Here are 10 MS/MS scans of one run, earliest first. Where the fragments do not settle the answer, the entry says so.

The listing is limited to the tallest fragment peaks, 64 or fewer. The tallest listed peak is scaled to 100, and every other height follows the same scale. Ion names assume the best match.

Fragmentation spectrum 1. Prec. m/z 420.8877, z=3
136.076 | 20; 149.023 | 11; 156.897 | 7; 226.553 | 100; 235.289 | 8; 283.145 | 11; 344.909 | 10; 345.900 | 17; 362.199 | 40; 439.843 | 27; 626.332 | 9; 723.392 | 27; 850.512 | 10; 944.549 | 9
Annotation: 626.332 -> y5, 723.392 -> y6, 362.199 -> y6++, 136.076 -> immonium Y
Peptide: VQFYPGKEHR
Estimated confidence: uncertain
Measured neutral mass: 1259.641 Da

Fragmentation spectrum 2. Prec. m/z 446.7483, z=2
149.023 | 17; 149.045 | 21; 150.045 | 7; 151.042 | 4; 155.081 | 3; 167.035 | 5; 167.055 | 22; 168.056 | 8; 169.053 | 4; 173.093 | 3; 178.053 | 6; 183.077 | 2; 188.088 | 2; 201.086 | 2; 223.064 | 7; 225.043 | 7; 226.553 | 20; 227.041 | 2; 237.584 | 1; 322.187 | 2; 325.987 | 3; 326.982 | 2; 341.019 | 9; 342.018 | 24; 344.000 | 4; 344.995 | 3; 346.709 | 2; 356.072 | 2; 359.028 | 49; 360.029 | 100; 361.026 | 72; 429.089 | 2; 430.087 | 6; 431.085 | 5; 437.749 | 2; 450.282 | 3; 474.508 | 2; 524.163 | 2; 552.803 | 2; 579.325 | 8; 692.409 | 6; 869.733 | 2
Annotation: 450.282 -> y3, 579.325 -> y4, 692.409 -> y5, 346.709 -> y5++, 201.086 -> b2, 183.077 -> b2-H2O, 173.093 -> a2
Peptide: EAIEFRK
Estimated confidence: probable
Formula: C40H65N11O12
Backbone bonds with an ion: 3 of 6
Source protein: Alpha-amylase (SAMN02745226_00350, A0A1M7RZ59)
Measured neutral mass: 891.482 Da

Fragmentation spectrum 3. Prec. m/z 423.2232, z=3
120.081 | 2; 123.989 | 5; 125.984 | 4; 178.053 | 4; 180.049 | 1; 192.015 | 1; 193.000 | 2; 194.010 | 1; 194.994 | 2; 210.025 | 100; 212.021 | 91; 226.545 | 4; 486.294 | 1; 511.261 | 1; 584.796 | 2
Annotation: 511.261 -> y8++, 584.796 -> y9++, 120.081 -> immonium F
Peptide: VFEYGNNIRR
Estimated confidence: uncertain
Measured neutral mass: 1266.648 Da

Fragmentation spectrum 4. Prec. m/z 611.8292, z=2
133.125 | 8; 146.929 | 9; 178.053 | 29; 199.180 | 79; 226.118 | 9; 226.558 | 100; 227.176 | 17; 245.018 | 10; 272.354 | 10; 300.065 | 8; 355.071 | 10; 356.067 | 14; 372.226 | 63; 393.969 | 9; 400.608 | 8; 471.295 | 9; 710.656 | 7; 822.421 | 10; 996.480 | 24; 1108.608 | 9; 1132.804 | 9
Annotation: 372.226 -> y3, 471.295 -> y4, 822.421 -> y7, 996.480 -> y9, 227.176 -> b2, 199.180 -> a2, 226.118 -> int PQ
Peptide: IISSGMYVPQK
Estimated confidence: probable
Formula: C55H91N13O16S
Backbone bonds with an ion: 4 of 10
Source protein: 3-oxoacyl-[acyl-carrier-protein] synthase-3 (SAMN02745226_00636, A0A1M7S7Q4)
Measured neutral mass: 1221.644 Da

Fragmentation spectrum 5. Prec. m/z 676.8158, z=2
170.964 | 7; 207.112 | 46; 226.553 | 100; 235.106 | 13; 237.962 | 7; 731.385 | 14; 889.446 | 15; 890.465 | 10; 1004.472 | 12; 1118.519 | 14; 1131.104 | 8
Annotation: 731.385 -> y6, 889.446 -> y8, 1004.472 -> y9, 1118.519 -> y10, 235.106 -> b2, 207.112 -> a2
Peptide: SFNDGTWAGIER
Estimated confidence: probable
Formula: C59H85N17O20
Backbone bonds with an ion: 4 of 11
Source protein: Nucleoside-binding protein (SAMN02745226_00224, A0A1M7RVM2)
Measured neutral mass: 1351.617 Da

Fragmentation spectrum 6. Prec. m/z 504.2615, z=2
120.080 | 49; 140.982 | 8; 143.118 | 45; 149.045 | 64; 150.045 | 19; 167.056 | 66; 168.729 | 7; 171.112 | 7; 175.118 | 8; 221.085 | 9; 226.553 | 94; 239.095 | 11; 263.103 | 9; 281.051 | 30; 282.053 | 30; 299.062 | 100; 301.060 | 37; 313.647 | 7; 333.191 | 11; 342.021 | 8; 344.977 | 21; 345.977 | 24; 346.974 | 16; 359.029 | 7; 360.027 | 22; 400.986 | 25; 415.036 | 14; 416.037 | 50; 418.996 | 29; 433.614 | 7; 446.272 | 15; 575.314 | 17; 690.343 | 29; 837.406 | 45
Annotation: 175.118 -> y1, 333.191 -> y3, 446.272 -> y4, 575.314 -> y5, 690.343 -> y6, 837.406 -> y7, 171.112 -> b2, 143.118 -> a2, 120.080 -> immonium F
Peptide: GIFDELGTR
Estimated confidence: secure
Formula: C44H70N12O15
Backbone bonds with an ion: 6 of 8
Source protein: Adenosyl-chloride synthase (SAMN02745226_00790, A0A1M7SE88)
Measured neutral mass: 1006.508 Da

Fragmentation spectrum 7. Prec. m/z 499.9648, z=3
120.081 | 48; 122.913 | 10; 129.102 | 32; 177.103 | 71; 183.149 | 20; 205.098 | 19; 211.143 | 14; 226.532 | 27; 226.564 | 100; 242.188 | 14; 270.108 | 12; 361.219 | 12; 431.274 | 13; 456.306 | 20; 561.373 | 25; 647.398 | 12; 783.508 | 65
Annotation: 361.219 -> y3, 783.508 -> y7, 456.306 -> y8++, 561.373 -> y10++, 647.398 -> y12++, 205.098 -> b2, 177.103 -> a2, 183.149 -> int PI-CO, 211.143 -> int PI, 242.188 -> int IK, 270.108 -> int GDP, 120.081 -> immonium F
Peptide: GFGDPIKPLLVSVR
Estimated confidence: probable
Formula: C70H116N18O18
Backbone bonds with an ion: 5 of 13
Source protein: Pyruvate, phosphate dikinase (SAMN02745226_00613, A0A1M7S7Q3)
Measured neutral mass: 1496.873 Da

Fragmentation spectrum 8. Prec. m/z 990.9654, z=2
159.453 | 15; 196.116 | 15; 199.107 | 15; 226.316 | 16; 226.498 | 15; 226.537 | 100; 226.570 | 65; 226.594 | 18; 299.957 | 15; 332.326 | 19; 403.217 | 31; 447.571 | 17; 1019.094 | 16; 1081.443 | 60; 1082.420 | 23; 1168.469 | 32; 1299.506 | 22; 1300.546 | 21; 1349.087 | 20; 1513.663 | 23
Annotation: 403.217 -> y3, 1081.443 -> y9, 1168.469 -> y10, 1299.506 -> y11, 1513.663 -> y13
Peptide: AVPTVTLMSPGMDYDPMR
Estimated confidence: probable
Formula: C85H137N21O27S3
Backbone bonds with an ion: 5 of 17
Source protein: ABC-type transport system, substrate-binding protein (SAMN02745226_01746, A0A1M7T9A5)
Measured neutral mass: 1979.916 Da

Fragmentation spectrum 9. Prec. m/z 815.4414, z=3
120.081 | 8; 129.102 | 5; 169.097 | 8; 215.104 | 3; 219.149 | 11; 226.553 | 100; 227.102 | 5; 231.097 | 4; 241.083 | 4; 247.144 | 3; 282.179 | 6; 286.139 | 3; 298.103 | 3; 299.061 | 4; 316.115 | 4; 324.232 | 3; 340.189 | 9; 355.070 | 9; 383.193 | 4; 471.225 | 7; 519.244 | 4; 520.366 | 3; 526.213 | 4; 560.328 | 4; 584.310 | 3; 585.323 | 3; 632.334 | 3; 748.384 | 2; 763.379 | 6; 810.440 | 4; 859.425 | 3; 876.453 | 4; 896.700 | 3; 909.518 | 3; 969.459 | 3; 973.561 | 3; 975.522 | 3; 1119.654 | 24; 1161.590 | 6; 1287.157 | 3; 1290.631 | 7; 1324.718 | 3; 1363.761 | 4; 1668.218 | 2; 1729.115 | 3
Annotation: 810.440 -> y7, 909.518 -> y8, 1119.654 -> y10, 560.328 -> y10++, 1363.761 -> y12, 316.115 -> b3, 129.102 -> y1-H2O, 241.083 -> b2-H2O, 298.103 -> b3-H2O, 526.213 -> b5-H2O, 231.097 -> a2
Peptide: EEGIDVVPEIMIPLVGHINELK
Estimated confidence: uncertain
Measured neutral mass: 2443.302 Da

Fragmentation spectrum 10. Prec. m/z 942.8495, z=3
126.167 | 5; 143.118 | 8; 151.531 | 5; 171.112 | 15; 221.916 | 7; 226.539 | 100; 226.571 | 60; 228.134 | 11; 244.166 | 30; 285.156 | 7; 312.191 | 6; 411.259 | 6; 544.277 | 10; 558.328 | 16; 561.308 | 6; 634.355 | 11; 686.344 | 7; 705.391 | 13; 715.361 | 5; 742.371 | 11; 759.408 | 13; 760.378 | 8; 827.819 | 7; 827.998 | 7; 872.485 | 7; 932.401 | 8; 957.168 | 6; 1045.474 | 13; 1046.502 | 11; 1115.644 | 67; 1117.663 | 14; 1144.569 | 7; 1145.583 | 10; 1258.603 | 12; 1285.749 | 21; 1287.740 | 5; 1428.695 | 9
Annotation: 244.166 -> y2, 634.355 -> y5, 705.391 -> y6, 1115.644 -> y10, 558.328 -> y10++, 1285.749 -> y12, 171.112 -> b2, 544.277 -> b5, 932.401 -> b9, 1045.474 -> b10, 1144.569 -> b11, 1258.603 -> b12, 1428.695 -> b14, 143.118 -> a2, 228.134 -> int NL, 285.156 -> int NLG, 312.191 -> int LPT, 411.259 -> int PTLV
Peptide: VAMELSEGDLVNLGIGLPTLVANYIPK
Estimated confidence: probable
Formula: C128H212N30O39S
Backbone bonds with an ion: 12 of 26
Source protein: Acetate CoA/acetoacetate CoA-transferase beta subunit (SAMN02745226_01372, A0A1M7SZ29)
Measured neutral mass: 2825.527 Da

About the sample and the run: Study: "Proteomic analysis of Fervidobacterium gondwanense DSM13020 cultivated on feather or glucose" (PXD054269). The sample originates from Fervidobacterium gondwanense DSM 13020. The study asks which enzymes thermophilic Fervidobacterium strains use to degrade feather keratin, comparing cells grown on chicken feather or glucose as sole carbon source. This dataset covers the non-keratinolytic strain F. gondwanense DSM 13020, used as a negative control, with both cellular proteome and exoproteome analysed by label-free shotgun proteomics. Experimental condition: strain: DSM 13020; genome: CP126501. The protease here was trypsin. Data were collected on Orbitrap Exploris 480.